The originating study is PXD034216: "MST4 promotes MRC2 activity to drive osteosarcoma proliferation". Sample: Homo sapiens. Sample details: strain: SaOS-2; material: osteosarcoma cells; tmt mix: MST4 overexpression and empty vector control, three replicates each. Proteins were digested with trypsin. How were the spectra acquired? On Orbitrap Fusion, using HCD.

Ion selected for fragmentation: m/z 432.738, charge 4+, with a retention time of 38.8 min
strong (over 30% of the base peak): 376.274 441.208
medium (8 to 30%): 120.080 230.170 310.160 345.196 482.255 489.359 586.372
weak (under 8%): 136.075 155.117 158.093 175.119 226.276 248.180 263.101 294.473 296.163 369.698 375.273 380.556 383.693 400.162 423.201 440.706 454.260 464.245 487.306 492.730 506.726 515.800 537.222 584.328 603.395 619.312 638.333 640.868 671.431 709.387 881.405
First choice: [TMT6plex]-DHHFDMINIK[TMT6plex] (firm)
Elemental formula: C72[13C]8H124N18[15N]2O20S
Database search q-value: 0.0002
Taxon: Homo sapiens
Residues the ladder does not order: none
Interpreted peaks: 120.08: imm F, 230.17: cleaved tag, 263.10: internal FD, 294.47: b5+++, 310.16: b3++, 345.20: b1, 376.27: y1, 383.69: b4++, 400.16: internal HFD, 441.21: b5++, 454.26: a2, 464.25: b2-H2O, 482.26: b2, 489.36: y2, 506.73: b6++, 537.22: internal HHFD, 586.37: y3-NH3, 603.40: y3, 619.31: b3, 881.41: b5